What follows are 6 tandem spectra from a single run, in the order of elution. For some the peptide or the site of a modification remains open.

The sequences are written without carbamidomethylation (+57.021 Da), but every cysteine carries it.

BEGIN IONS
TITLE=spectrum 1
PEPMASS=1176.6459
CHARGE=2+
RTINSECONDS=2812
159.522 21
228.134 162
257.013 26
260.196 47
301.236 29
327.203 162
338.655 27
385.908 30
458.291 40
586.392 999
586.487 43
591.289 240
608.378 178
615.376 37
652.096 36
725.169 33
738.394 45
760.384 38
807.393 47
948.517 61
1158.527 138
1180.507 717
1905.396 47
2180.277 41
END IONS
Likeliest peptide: none found
Neutral mass: 2351.277 Da

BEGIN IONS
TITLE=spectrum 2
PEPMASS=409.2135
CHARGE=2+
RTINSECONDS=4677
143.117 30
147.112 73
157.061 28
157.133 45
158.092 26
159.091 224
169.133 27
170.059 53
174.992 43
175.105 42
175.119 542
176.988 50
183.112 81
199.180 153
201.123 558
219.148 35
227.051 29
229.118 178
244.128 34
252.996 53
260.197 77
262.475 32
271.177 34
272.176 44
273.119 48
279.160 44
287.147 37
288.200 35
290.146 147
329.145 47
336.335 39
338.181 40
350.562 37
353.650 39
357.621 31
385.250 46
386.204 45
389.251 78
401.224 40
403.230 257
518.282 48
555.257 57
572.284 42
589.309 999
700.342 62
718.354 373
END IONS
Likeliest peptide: VEGIM[+15.9949]PR
Est. probability: 0.35
Neutral mass: 816.412 Da
Marked peaks: 175.119 [y1]; 589.309 [y5]; 718.354 [y6]; 229.118 [b2]; 158.092 [y1-NH3]; 572.284 [y5-NH3]; 700.342 [y6-H2O]; 201.123 [a2]

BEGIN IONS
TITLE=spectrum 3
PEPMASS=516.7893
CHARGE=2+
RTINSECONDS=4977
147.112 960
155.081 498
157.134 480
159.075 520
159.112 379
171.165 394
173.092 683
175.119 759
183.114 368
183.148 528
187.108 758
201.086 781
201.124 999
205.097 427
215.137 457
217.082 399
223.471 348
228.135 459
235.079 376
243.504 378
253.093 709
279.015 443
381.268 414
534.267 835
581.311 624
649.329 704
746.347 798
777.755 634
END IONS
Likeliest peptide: unknown
Neutral mass: 1031.564 Da

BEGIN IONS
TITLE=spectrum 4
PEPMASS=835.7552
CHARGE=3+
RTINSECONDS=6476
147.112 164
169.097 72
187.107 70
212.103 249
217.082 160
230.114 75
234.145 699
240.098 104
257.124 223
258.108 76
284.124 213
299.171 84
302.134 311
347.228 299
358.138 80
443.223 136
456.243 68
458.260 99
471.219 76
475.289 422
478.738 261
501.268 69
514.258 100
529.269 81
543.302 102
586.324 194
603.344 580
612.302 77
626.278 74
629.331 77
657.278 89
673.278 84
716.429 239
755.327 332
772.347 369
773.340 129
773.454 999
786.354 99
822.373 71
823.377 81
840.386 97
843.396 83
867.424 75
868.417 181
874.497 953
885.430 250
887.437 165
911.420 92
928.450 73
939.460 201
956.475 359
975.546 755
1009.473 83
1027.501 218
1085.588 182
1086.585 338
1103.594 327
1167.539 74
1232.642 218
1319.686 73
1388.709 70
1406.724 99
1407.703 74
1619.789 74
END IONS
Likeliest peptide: VSDLNNEIAAASSEQTTGIQQISK via the M+1 peak
Est. probability: 0.90
Modified residues: none
Elemental formula: C103H174N30O42
Neutral mass: 2504.244 Da (M+1 peak)
Order not shown by the fragments: V1-S2, L4-N5, N6-E7
Marked peaks: 147.112 [y1]; 234.145 [y2]; 347.228 [y3]; 475.289 [y4]; 603.344 [y5]; 716.429 [y6]; 773.454 [y7]; 874.497 [y8]; 975.546 [y9]; 1103.594 [y10]; 1232.642 [y11]; 1319.686 [y12]; 1406.724 [y13]; 187.107 [b2]; 302.134 [b3]; 529.269 [b5]; 772.347 [b7]; 885.430 [b8]; 956.475 [b9]; 1027.501 [b10]; 458.260 [y4-NH3]; 586.324 [y5-NH3]; 1085.588 [y10-H2O]; 1086.585 [y10-NH3]; 543.302 [y10-H2O++]; 1388.709 [y13-H2O]; 169.097 [b2-H2O]; 284.124 [b3-H2O]; 626.278 [b6-NH3]; 755.327 [b7-NH3]; 867.424 [b8-H2O]; 868.417 [b8-NH3]; 501.268 [a5]; 212.103 [internal-QT-H2O]; 217.082 [internal-SE]; 230.114 [internal-QT]; 240.098 [internal-EQ-H2O]; 257.124 [internal-QQ]; 258.108 [internal-EQ]; 299.171 [internal-GIQ]; 358.138 [internal-NNE]; 471.219 [internal-LNNE]

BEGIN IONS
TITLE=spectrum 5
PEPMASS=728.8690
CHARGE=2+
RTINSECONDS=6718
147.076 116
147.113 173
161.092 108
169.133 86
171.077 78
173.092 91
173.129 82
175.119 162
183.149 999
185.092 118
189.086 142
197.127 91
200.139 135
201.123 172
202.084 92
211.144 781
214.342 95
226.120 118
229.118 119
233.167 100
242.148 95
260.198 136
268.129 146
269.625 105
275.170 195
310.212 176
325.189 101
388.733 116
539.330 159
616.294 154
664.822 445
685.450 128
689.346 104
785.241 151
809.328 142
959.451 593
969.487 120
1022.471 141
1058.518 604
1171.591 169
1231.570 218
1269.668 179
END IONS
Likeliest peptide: TSPIVSYFESAKQ
Est. probability: 0.90
Modified residues: none
Elemental formula: C66H101N15O22
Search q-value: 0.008
Neutral mass: 1455.723 Da
Order not shown by the fragments: T1-S2, S6-A11
Marked peaks: 147.076 [y1]; 275.170 [y2]; 959.451 [y8]; 1058.518 [y9]; 1171.591 [y10]; 189.086 [b2]; 171.077 [b2-H2O]; 268.129 [b3-H2O]; 161.092 [a2]; 310.212 [internal-PIV]

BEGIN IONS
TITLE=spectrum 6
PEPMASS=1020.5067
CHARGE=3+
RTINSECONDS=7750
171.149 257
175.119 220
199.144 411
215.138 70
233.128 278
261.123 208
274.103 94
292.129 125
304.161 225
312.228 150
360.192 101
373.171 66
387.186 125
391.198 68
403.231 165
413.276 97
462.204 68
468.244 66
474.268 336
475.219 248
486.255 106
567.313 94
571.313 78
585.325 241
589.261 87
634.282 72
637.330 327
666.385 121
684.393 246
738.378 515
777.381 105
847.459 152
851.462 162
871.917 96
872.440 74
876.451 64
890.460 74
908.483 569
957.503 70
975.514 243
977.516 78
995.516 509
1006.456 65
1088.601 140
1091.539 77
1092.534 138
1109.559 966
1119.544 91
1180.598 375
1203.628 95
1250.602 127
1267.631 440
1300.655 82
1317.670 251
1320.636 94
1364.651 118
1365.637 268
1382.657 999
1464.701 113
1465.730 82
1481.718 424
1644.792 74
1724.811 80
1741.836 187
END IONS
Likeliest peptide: no peptide assigned
Neutral mass: 3058.498 Da

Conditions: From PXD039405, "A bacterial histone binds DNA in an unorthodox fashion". The study tests whether the histone-fold protein Bd0055 is an abundant chromatin component in the predatory bacterium Bdellovibrio bacteriovorus. Label-free proteomics was done on whole cell extracts of attack-phase cells and on sucrose-gradient fractions (soluble top fraction versus nucleoid fraction) to measure protein abundance and nucleoid enrichment. This deposit holds whole cell extract runs and top-fraction runs, each in duplicate. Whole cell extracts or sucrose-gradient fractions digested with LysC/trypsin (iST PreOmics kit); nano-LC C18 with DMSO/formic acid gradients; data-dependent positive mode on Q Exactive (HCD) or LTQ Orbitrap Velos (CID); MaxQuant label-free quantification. The sample: organism: Bdellovibrio bacteriovorus; material: cells; extract: whole cell extract; method: Q Exactive, HCD, 120 min gradient. Proteins were digested with trypsin. These are HCD spectra.